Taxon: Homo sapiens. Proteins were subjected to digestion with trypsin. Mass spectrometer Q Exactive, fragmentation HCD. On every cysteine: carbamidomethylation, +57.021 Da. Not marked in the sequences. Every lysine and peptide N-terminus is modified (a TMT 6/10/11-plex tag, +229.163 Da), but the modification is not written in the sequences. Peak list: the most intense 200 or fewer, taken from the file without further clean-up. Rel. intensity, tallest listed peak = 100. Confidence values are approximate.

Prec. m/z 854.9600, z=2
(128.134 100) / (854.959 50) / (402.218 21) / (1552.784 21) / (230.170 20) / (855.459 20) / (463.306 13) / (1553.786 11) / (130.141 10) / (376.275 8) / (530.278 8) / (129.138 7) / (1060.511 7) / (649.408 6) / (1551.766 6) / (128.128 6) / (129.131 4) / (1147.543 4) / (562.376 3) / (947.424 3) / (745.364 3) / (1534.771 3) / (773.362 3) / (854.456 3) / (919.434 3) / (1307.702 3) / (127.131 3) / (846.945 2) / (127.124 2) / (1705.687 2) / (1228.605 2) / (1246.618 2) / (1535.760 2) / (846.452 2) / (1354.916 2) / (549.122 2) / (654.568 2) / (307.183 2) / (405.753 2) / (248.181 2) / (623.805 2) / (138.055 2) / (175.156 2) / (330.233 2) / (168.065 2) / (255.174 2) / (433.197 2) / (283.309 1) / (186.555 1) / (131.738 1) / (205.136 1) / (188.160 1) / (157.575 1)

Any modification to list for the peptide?
No reportable modification.

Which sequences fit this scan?
- GDQGGESSLSVSK	99%

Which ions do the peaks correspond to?
y1 (376.275); y2 (463.306); y3 (562.376); y4 (649.408); y11 (1307.702); b2 (402.218); b3 (530.278); b6 (773.362); b8 (947.424); b9 (1060.511); b10 (1147.543); b11 (1246.618); b11-H2O (1228.605); a6 (745.364); a8 (919.434); prec-NH3²⁺ (846.452); prec²⁺ (854.959); cleaved tag (230.170); reporter ion (127.124); reporter ion (127.131); reporter ion (128.128); reporter ion (128.134); reporter ion (129.131); reporter ion (129.138); reporter ion (130.141); prec²⁺ iso1 (855.459)

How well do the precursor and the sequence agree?
Error in ppm: +0.6 (calculated m/z 854.9595).

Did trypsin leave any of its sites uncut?
The peptide contains none.

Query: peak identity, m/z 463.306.
For m/z 463.306, the assignment is y2: the last 2 residues (SK), charge 1+.

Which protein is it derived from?
Semaphorin-7A (SEMA7A, O75326), residues 268 to 280.